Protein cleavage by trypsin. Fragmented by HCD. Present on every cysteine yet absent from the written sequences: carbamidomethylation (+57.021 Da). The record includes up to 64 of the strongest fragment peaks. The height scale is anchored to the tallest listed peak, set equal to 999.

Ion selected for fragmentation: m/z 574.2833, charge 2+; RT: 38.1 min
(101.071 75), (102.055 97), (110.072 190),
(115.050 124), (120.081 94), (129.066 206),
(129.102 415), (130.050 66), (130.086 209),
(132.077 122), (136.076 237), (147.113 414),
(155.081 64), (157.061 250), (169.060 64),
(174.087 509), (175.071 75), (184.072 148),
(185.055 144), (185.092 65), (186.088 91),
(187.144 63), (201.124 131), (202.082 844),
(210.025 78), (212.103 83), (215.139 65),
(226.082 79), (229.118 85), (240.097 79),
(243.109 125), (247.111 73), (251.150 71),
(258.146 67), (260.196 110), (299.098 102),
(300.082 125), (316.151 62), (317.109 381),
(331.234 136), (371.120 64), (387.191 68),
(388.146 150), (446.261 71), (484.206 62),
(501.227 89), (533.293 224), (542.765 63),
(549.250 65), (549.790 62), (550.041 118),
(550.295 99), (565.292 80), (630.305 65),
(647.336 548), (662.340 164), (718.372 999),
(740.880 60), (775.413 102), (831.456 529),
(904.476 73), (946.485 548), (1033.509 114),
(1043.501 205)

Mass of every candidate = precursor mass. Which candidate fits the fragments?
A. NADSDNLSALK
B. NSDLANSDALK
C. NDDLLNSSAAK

B.

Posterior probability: 99%
Labelled peaks:
mz,ion
147.11,y1
260.20,y2
331.23,y3
446.26,y4
533.29,y5
647.34,y6
718.37,y7
831.46,y8
946.49,y9
1033.51,y10
202.08,b2
317.11,b3
501.23,b5
129.10,y1-H2O
130.09,y1-NH3
258.15,y5-H2O²⁺
630.31,y6-NH3
184.07,b2-H2O
185.06,b2-NH3
299.10,b3-H2O
300.08,b3-NH3
484.21,b5-NH3
174.09,a2
186.09,internal-AN
201.12,internal-DL-CO
229.12,internal-DL
316.15,internal-SDL
388.15,internal-ANSD